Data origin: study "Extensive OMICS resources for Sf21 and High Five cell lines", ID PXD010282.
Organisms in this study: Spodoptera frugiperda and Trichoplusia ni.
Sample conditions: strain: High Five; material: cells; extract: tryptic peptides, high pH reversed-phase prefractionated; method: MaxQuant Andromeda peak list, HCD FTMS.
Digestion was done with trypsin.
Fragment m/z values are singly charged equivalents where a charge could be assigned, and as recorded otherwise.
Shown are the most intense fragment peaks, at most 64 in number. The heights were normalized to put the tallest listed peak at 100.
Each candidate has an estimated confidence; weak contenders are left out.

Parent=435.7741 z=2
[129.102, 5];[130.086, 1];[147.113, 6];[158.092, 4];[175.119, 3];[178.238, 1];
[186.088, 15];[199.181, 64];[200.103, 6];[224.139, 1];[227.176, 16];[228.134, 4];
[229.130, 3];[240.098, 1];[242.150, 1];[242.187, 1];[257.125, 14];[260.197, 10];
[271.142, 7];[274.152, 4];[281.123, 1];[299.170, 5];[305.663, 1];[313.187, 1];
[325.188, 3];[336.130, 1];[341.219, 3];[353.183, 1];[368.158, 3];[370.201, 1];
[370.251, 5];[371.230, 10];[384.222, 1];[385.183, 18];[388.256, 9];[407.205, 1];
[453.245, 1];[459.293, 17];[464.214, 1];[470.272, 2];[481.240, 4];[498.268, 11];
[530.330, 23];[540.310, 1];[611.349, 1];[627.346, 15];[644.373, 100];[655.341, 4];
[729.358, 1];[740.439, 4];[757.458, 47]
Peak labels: 147.113 [y1 +K], 260.197 [y2 +L], 388.256 [y3 +Q], 459.293 [y4 +A], 530.330 [y5 +A], 644.373 [y6 +N], 757.458 [y7 +L], 227.176 [b2 +IL], 341.219 [b3 +N], 611.349 [b6 +AAQ], 129.102 [y1-H2O], 130.086 [y1-NH3], 242.187 [y2-H2O], 371.230 [y3-NH3], 627.346 [y6-NH3], 199.181 [a2], 158.092 [internal-NA-CO], 186.088 [internal-NA], 200.103 [internal-AQ], 228.134 [internal-LN], 242.150 [internal-QL], 257.125 [internal-NAA], 271.142 [internal-AAQ], 299.170 [internal-LNA], 313.187 [internal-AQL], 384.222 [internal-AAQL], 385.183 [internal-NAAQ]
Best hit: ILNAAQLK (confidence 99%)
Mods: none | Molecular formula: C39H71N11O11 | Precursor mass error: +0.2 ppm | Matched intensity: 87% | Observed mass: 869.534 Da | Residues the ladder does not order: none